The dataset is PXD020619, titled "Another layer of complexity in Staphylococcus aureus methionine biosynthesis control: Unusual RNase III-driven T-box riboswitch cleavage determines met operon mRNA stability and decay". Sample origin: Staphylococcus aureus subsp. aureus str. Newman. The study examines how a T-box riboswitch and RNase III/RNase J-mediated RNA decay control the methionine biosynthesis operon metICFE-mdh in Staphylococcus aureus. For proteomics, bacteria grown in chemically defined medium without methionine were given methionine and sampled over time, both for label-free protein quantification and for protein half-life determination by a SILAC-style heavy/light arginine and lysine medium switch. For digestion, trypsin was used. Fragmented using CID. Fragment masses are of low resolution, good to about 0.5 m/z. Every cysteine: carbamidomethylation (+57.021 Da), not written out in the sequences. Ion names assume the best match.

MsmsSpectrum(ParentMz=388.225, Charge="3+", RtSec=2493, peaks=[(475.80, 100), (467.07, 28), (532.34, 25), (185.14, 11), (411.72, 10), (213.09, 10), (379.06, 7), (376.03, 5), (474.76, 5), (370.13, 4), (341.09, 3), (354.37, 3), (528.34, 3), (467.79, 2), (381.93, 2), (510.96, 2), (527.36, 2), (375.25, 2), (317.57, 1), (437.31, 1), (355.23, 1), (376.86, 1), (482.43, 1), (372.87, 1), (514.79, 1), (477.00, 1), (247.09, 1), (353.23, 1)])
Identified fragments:
ion	m/z
y6(2+)	354.37
y7(2+)	411.72
y8(2+)	475.80
y9(2+)	532.34
b2	213.09
b3	341.09
a2	185.14
y8-H2O(2+) or y8-NH3(2+)	467.07
Best candidate: VLQDAYGLKR
Conf.: 0.99
Protein match: Aspartate-semialdehyde dehydrogenase (asd, A0A0H3KGC8) | Location: 137-146 | Observed mass: 1161.653 Da | Residues whose order the peaks leave open: A5-R10